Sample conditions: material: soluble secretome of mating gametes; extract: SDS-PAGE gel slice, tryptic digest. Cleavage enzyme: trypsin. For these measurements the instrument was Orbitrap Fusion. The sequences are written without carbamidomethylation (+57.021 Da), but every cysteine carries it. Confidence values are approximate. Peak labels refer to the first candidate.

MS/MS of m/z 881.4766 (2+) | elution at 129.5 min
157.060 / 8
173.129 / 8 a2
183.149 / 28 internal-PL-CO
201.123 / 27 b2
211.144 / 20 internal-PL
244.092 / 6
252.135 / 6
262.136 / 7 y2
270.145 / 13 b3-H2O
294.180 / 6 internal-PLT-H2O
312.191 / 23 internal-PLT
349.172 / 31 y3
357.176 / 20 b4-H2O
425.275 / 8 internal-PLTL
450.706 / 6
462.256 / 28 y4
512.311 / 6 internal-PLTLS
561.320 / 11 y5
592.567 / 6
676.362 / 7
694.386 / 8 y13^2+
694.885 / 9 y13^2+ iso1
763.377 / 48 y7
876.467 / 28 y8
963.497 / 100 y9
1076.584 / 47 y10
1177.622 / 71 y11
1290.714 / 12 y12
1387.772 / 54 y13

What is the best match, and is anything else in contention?
LSSSPLTLSISDVLSDK
Chance of being right: 0.99